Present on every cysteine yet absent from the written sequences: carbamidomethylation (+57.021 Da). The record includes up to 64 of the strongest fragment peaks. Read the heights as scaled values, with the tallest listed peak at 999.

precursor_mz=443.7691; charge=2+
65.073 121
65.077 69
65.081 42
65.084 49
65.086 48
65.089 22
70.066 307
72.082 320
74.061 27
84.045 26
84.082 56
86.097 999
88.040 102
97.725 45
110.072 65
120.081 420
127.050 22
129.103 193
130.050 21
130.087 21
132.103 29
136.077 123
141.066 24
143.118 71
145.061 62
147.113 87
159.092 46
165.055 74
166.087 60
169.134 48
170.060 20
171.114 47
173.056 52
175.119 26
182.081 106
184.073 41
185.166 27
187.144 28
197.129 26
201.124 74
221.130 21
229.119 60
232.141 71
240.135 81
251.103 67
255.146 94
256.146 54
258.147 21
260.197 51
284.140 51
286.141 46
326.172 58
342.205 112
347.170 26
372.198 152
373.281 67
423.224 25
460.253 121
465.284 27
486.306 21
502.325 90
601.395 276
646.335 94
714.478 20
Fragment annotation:
y1 +K 147.113
y2 +L 260.197
y3 +L 373.281
y4 +E 502.325
y5 +V 601.395
y6 +I 714.478
b2 +DG 173.056
b3 +I 286.141
y1-H2O 129.103
y1-NH3 130.087
a1 88.040
a2 145.061
a3 258.147
int(IVE) 342.205
imm(V) 72.082
imm(E-H2O) 84.045
imm(K-NH3) 84.082
imm(L/I) 86.097
Shortlist:
1) DGIVELLK | secure
PTMs: none; Monoisotopic mass: 885.5171 Da; Precursor error: +7.3 ppm; Explained intensity: 45%; Bonds covered: 6 of 7; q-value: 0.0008; Source protein: Uncharacterized protein (NEMVEDRAFT_v1g177548, A7RGF6)

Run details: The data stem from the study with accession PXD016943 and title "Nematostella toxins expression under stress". Sample species: Nematostella vectensis. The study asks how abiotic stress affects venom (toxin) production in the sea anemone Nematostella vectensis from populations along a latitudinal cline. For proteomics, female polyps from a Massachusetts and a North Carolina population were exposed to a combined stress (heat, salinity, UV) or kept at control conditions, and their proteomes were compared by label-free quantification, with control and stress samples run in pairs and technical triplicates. Proteins were proteolysed with trypsin. Measured on Q Exactive (HCD).